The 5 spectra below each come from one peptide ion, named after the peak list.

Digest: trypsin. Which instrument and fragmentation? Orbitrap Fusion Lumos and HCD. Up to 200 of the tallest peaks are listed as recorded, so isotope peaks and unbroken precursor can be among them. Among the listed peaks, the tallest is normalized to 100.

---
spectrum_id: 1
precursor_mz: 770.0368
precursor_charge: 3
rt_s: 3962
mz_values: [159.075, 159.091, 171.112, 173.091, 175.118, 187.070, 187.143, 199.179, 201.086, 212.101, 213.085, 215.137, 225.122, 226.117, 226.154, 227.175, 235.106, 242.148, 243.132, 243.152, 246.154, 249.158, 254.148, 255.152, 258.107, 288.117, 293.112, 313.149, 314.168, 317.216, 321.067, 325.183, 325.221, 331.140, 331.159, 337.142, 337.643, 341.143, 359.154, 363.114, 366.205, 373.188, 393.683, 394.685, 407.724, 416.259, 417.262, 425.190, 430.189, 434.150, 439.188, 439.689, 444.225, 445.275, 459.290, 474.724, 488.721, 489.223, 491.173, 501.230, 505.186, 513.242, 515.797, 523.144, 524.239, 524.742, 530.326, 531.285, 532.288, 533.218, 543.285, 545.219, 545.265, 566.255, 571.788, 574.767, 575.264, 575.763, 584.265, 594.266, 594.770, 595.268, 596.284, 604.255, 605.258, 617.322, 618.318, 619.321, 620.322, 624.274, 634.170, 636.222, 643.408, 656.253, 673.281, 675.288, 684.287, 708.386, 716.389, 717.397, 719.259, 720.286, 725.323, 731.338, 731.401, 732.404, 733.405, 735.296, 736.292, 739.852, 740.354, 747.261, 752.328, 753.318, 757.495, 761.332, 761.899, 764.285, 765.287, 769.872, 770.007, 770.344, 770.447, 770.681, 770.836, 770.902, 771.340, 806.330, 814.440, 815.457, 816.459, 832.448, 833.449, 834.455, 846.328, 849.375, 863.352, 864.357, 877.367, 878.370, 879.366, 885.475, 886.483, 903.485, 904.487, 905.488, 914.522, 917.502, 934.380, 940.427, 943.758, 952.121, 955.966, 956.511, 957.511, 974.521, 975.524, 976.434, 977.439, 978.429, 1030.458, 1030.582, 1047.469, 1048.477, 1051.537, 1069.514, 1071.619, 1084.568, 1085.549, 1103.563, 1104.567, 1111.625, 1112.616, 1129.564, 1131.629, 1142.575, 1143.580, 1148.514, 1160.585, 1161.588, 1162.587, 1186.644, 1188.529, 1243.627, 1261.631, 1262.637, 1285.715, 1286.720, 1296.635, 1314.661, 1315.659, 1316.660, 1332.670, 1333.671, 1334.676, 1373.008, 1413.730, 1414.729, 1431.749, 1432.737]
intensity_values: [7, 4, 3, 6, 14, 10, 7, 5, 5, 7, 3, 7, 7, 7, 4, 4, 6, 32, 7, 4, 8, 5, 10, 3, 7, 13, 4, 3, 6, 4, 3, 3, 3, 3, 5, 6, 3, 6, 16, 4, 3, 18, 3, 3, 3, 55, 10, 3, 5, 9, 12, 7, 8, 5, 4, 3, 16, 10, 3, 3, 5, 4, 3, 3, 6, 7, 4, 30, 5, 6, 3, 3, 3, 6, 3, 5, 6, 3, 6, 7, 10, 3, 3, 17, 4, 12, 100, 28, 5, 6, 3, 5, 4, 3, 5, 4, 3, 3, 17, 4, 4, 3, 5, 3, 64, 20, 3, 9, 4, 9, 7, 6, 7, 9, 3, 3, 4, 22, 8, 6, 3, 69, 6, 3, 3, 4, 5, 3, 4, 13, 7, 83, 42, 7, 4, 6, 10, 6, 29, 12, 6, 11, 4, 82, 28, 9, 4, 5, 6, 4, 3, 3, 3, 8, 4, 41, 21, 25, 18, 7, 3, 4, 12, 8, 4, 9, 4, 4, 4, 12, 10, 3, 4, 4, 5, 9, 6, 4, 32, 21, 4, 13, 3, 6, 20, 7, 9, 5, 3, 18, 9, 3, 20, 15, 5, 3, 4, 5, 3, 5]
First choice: IQMAC(+57.02)C(+57.02)LVATGEAATISDGLAR [secure]
Fragment annotation: internal TG = 159.075, internal VA = 171.112, internal AT = 173.091, y1 = 175.118, internal GE = 187.070, internal TI-CO = 187.143, internal EA = 201.086, internal TI = 215.137, b2-NH3 = 225.122, b2 = 242.148, b2 M+1 = 243.152, y2 = 246.154, internal GEA = 258.107, internal TGE = 288.117, internal C(+57.02)C(+57.02) = 321.067, internal QMA = 331.140, internal ATGE = 359.154, internal MAC(+57.02) = 363.114, y7²⁺ = 366.205, b3 = 373.188, y8-H2O²⁺ = 407.724, y4 = 416.259, y4 M+1 = 417.262, internal C(+57.02)C(+57.02)L = 434.150, b4 = 444.225, internal QMAC(+57.02) = 491.173, internal AC(+57.02)C(+57.02)L = 505.186, internal MAC(+57.02)C(+57.02) = 523.144, y5 = 531.285, y5 M+1 = 532.288, internal C(+57.02)C(+57.02)LV = 533.218, y11-H2O²⁺ = 543.285, y12-H2O²⁺ = 571.788, b5 = 604.255, b5 M+1 = 605.258, y6 = 618.318, y6 M+1 = 619.321, y6 M+2 = 620.322, y7 = 731.401, y7 M+1 = 732.404, y7 M+2 = 733.405, a6 = 736.292, b6-NH3 = 747.261, b6 = 764.285, b6 M+1 = 765.287, y8-H2O = 814.440, y8 = 832.448, y8 M+1 = 833.449, y8 M+2 = 834.455, a7 = 849.375, b7 = 877.367, b7 M+1 = 878.370, b7 M+2 = 879.366, y9-H2O = 885.475, y9-H2O M+1 = 886.483, y9 = 903.485, y9 M+1 = 904.487, y9 M+2 = 905.488, y10-H2O = 956.511, y10-H2O M+1 = 957.511, y10 = 974.521, y10 M+1 = 975.524, b8 = 976.434, b8 M+1 = 977.439, b9 = 1047.469, b9 M+1 = 1048.477, y11-H2O = 1085.549, y11 = 1103.563, y11 M+1 = 1104.567, y12-H2O = 1142.575, y12-H2O M+1 = 1143.580, b10 = 1148.514, y12 = 1160.585, y12 M+1 = 1161.588, y12 M+2 = 1162.587, y13-H2O = 1243.627, y13 = 1261.631, y13 M+1 = 1262.637, y14-H2O = 1314.661, y14-H2O M+1 = 1315.659, y14-H2O M+2 = 1316.660, y14 = 1332.670, y14 M+1 = 1333.671, y14 M+2 = 1334.676, y15-H2O = 1413.730, y15-H2O M+1 = 1414.729

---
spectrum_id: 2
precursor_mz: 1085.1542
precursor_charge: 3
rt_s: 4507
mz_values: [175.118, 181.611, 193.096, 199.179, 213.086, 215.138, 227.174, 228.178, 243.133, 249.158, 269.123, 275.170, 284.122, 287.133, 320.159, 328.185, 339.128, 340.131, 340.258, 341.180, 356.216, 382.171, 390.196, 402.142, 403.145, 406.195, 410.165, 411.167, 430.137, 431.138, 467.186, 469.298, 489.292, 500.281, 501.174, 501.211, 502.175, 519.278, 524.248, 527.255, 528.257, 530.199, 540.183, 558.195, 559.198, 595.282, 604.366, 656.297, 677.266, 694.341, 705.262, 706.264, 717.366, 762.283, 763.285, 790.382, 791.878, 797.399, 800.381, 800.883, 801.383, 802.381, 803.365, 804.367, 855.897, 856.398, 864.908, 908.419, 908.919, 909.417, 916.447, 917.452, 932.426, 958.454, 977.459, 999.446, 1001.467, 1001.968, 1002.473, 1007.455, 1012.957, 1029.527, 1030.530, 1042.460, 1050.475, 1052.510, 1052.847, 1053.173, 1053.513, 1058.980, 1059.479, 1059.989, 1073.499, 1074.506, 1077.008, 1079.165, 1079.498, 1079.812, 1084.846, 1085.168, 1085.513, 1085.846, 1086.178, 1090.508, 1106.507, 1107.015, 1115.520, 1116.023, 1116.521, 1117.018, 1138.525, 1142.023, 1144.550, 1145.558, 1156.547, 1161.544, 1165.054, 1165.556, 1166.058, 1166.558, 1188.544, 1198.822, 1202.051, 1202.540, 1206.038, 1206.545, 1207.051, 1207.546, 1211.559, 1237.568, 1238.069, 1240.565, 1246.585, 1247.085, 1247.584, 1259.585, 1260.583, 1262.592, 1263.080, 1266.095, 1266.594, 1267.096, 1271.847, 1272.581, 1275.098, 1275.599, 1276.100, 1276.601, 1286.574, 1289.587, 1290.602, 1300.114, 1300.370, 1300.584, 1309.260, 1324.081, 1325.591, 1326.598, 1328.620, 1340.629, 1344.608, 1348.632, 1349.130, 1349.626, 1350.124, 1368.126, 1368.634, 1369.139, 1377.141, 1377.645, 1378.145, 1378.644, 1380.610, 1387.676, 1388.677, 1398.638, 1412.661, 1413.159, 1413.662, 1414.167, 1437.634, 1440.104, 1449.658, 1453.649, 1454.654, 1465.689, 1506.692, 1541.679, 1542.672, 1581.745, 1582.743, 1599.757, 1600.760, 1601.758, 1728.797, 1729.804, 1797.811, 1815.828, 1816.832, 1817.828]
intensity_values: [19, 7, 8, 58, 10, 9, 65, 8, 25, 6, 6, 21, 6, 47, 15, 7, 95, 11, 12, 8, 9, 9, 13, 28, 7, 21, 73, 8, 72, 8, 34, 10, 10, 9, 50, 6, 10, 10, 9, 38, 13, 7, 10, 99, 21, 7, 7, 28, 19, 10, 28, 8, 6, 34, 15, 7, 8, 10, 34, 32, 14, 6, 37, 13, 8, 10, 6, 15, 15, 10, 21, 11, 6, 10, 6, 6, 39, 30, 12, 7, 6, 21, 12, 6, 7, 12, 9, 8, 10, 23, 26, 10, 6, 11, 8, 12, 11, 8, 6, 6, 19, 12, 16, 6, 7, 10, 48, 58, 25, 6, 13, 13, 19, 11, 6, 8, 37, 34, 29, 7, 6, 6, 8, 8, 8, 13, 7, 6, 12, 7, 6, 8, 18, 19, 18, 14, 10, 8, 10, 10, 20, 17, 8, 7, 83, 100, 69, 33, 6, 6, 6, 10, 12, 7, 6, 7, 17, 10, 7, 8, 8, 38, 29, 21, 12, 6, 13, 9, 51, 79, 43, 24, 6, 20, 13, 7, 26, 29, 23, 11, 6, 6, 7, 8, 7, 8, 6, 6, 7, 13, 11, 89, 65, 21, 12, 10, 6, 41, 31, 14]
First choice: (-17.03)-QTGC(+57.02)AGFGYVLDSVSEPDKDDLLFEHDGAK [secure]
Fragment annotation: internal LL-CO = 199.179, b2 = 213.086, internal LL = 227.174, internal LL M+1 = 228.178, y3 = 275.170, internal GYV = 320.159, internal VLD = 328.185, internal PDK = 341.180, y4 = 390.196, a4 = 402.142, a4 M+1 = 403.145, b4 = 430.137, b4 M+1 = 431.138, b5 = 501.174, b5 M+1 = 502.175, y5 = 527.255, y5 M+1 = 528.257, a6 = 530.199, b6-H2O = 540.183, b6 = 558.195, b6 M+1 = 559.198, y6 = 656.297, a7 = 677.266, y12²⁺ = 694.341, b7 = 705.262, b7 M+1 = 706.264, b8 = 762.283, b8 M+1 = 763.285, y14²⁺ = 800.381, y14²⁺ M+1 = 800.883, y14²⁺ M+2 = 801.383, y7 = 803.365, y7 M+1 = 804.367, y15-H2O²⁺ = 855.897, y15-H2O²⁺ M+1 = 856.398, y15²⁺ = 864.908, y16²⁺ = 908.419, y16²⁺ M+1 = 908.919, y16²⁺ M+2 = 909.417, y8 = 916.447, y8 M+1 = 917.452, y18²⁺ = 1001.467, y18²⁺ M+1 = 1001.968, y18²⁺ M+2 = 1002.473, y9 = 1029.527, y9 M+1 = 1030.530, y19-NH3²⁺ = 1050.475, y19²⁺ = 1058.980, y19²⁺ M+1 = 1059.479, y19²⁺ M+2 = 1059.989, y20-H2O²⁺ = 1106.507, y20-H2O²⁺ M+1 = 1107.015, y20²⁺ = 1115.520, y20²⁺ M+1 = 1116.023, y20²⁺ M+2 = 1116.521, y20²⁺ M+3 = 1117.018, y10 = 1144.550, y10 M+1 = 1145.558, y21-NH3²⁺ = 1156.547, y21²⁺ = 1165.054, y21²⁺ M+1 = 1165.556, y21²⁺ M+2 = 1166.058, y21²⁺ M+3 = 1166.558, y22²⁺ = 1246.585, y22²⁺ M+1 = 1247.085, y22²⁺ M+2 = 1247.584, y11 = 1259.585, y11 M+1 = 1260.583, y23-H2O²⁺ = 1266.095, y23-NH3²⁺ = 1266.594, y23-NH3²⁺ M+1 = 1267.096, y23²⁺ = 1275.098, y23²⁺ M+1 = 1275.599, y23²⁺ M+2 = 1276.100, y23²⁺ M+3 = 1276.601, y24²⁺ = 1348.632, y24²⁺ M+1 = 1349.130, y24²⁺ M+2 = 1349.626, y24²⁺ M+3 = 1350.124, y25-H2O²⁺ = 1368.126, y25-NH3²⁺ = 1368.634, y25-NH3²⁺ M+1 = 1369.139, y25²⁺ = 1377.141, y25²⁺ M+1 = 1377.645, y25²⁺ M+2 = 1378.145, y25²⁺ M+3 = 1378.644, y12 = 1387.676, y12 M+1 = 1388.677, y26²⁺ = 1412.661, y26²⁺ M+1 = 1413.159, y26²⁺ M+2 = 1413.662, y26²⁺ M+3 = 1414.167, y14-H2O = 1581.745, y14-H2O M+1 = 1582.743, y14 = 1599.757, y14 M+1 = 1600.760, y14 M+2 = 1601.758, y15 = 1728.797, y15 M+1 = 1729.804, y16-H2O = 1797.811, y16 = 1815.828, y16 M+1 = 1816.832, y16 M+2 = 1817.828

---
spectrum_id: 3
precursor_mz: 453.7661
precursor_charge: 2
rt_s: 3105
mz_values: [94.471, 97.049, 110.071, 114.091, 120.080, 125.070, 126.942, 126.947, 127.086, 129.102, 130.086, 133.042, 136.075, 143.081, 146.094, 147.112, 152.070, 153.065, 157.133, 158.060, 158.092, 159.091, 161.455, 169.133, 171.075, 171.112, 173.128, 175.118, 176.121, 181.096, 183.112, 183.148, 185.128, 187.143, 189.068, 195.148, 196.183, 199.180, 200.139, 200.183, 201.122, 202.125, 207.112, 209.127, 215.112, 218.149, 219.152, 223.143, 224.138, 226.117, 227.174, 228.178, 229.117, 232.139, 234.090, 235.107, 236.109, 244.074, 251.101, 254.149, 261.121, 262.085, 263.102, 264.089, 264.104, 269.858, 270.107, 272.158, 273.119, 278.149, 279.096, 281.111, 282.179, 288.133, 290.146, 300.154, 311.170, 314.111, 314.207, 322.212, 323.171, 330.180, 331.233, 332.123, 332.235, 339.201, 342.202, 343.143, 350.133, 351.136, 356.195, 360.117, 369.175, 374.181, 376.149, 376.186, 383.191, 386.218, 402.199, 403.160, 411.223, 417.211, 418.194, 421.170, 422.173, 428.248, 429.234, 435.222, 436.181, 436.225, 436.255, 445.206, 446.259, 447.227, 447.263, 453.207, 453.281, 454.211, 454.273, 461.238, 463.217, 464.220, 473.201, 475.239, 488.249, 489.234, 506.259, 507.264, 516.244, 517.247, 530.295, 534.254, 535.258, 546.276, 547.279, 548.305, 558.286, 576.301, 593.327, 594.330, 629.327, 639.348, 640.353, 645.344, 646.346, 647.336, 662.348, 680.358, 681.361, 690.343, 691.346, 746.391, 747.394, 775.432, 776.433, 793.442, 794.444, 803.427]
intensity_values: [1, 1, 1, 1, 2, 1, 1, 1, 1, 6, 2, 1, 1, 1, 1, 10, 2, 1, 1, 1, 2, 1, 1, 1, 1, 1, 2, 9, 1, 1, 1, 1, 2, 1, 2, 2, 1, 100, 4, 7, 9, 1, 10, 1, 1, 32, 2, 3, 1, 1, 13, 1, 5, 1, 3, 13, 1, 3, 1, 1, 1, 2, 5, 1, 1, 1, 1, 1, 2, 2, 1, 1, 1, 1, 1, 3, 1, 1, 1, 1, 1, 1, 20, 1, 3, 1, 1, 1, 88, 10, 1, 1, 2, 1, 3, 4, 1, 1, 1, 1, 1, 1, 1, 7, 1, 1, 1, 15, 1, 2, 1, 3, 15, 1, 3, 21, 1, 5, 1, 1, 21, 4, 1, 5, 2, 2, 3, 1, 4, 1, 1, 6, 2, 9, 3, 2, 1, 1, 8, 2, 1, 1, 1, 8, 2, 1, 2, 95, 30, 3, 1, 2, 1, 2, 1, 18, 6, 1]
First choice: LISFDIAK [secure]
Fragment annotation: F immonium = 120.080, y1-H2O = 129.102, y1-NH3 = 130.086, y1 = 147.112, internal IA-CO = 157.133, internal IA = 185.128, a2 = 199.180, y2-H2O = 200.139, a2 M+1 = 200.183, y2-NH3 = 201.122, y2-NH3 M+1 = 202.125, internal SF-CO = 207.112, y2 = 218.149, y2 M+1 = 219.152, b2 = 227.174, b2 M+1 = 228.178, internal DI = 229.117, internal SF = 235.107, internal SF M+1 = 236.109, internal FD = 263.102, internal FD M+1 = 264.104, internal DIA = 300.154, b3 = 314.207, y3 = 331.233, internal SFD-H2O = 332.123, y3 M+1 = 332.235, internal SFD = 350.133, internal SFD M+1 = 351.136, internal FDI = 376.186, y4-H2O = 428.248, y4-NH3 = 429.234, y4 = 446.259, y4 M+1 = 447.263, internal ISFD = 463.217, internal ISFD M+1 = 464.220, a5 = 548.305, b5-H2O = 558.286, b5 = 576.301, y5 = 593.327, y5 M+1 = 594.330, y6-H2O = 662.348, y6 = 680.358, y6 M+1 = 681.361, y7-H2O = 775.432, y7-H2O M+1 = 776.433, y7 = 793.442, y7 M+1 = 794.444

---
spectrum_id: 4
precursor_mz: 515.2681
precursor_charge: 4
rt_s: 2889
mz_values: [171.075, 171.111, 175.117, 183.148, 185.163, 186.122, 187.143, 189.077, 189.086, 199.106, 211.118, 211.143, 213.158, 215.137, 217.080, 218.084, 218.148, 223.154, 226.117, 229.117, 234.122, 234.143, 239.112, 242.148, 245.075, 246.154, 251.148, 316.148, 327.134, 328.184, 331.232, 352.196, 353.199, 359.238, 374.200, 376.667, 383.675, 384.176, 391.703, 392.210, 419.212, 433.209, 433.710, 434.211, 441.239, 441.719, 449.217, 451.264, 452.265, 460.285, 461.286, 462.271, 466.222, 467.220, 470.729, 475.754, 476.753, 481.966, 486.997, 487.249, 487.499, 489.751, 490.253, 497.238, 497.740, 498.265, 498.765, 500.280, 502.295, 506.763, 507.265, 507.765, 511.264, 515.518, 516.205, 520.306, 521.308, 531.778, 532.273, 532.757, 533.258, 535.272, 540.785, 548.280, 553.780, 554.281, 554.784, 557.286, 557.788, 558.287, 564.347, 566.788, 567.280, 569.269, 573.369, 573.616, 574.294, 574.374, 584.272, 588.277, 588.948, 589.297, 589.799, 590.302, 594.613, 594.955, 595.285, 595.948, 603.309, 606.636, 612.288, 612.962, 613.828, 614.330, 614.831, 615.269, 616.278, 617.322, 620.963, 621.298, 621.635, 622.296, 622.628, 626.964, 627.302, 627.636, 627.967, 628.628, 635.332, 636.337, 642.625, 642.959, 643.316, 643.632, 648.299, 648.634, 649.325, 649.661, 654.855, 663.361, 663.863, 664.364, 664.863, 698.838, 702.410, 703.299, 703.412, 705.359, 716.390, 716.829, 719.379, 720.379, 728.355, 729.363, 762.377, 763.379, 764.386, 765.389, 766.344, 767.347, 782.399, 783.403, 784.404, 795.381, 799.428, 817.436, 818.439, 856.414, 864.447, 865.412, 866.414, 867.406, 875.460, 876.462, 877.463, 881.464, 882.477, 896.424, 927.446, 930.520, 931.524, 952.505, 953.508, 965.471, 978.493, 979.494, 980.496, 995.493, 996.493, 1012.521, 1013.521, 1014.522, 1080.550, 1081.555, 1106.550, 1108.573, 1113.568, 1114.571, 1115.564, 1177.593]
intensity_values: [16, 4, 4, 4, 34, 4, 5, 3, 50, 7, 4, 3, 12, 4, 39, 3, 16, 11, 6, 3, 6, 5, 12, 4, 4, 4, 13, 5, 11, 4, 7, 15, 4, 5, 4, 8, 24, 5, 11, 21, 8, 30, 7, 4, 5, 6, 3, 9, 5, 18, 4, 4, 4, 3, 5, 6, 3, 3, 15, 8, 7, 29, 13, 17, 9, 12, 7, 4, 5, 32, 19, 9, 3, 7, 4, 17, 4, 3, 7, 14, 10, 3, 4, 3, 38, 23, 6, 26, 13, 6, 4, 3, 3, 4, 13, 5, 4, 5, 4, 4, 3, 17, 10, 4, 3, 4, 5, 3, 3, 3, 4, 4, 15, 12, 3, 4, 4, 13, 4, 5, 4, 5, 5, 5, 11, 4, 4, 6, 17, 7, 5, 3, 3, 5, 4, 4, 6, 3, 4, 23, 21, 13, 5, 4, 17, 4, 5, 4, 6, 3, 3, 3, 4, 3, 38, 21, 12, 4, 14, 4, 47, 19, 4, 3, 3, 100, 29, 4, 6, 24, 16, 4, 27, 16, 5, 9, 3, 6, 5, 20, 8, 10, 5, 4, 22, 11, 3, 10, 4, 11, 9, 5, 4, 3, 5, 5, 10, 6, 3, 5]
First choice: LHERDDVLQAVFDKGTSK [secure]
Fragment annotation: a2 = 223.154, y2 = 234.143, b2 = 251.148, internal DVL = 328.184, a3 = 352.196, a3 M+1 = 353.199, y4-H2O = 374.200, b6²⁺ = 383.675, b6²⁺ M+1 = 384.176, y7²⁺ = 391.703, y4 = 392.210, b7²⁺ = 433.209, b7²⁺ M+1 = 433.710, b7²⁺ M+2 = 434.211, y8²⁺ = 441.239, y17⁴⁺ = 486.997, y17⁴⁺ M+1 = 487.249, y17⁴⁺ M+2 = 487.499, b8²⁺ = 489.751, b8²⁺ M+1 = 490.253, y5-H2O = 502.295, internal ERDD = 516.205, y5 = 520.306, y5 M+1 = 521.308, y10-H2O²⁺ = 531.778, y10-NH3²⁺ = 532.273, y10²⁺ = 540.785, b9²⁺ = 553.780, b9²⁺ M+1 = 554.281, b9²⁺ M+2 = 554.784, b10²⁺ = 589.297, b10²⁺ M+1 = 589.799, b10²⁺ M+2 = 590.302, y16³⁺ = 603.309, y6-H2O = 617.322, y6 = 635.332, y6 M+1 = 636.337, b6 = 766.344, b6 M+1 = 767.347, y7 = 782.399, y7 M+1 = 783.403, y7 M+2 = 784.404, y8-NH3 = 864.447, b7 = 865.412, b7 M+1 = 866.414, y8 = 881.464, y9 = 952.505, y9 M+1 = 953.508, b8 = 978.493, b8 M+1 = 979.494, b8 M+2 = 980.496, b9 = 1106.550, b10 = 1177.593

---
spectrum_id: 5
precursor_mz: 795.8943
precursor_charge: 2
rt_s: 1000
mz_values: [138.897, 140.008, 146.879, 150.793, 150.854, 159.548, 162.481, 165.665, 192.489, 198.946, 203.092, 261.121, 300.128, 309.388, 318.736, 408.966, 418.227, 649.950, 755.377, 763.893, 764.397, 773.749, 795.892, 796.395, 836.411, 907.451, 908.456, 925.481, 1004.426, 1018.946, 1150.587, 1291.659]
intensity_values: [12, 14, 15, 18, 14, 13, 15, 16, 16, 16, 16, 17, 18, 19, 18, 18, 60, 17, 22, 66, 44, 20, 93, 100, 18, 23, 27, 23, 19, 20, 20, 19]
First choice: NGQAANKAAVTM(+15.99)PSSK [probable]
Fragment annotation: b3 = 300.128, y4 = 418.227, b8 = 755.377, prec-CH4SO²⁺ = 763.893, prec-CH4SO²⁺ M+1 = 764.397, prec²⁺ = 795.892, prec²⁺ M+1 = 796.395, y8 = 836.411, y9 = 907.451, b10-NH3 = 908.456, b10 = 925.481, y13 = 1291.659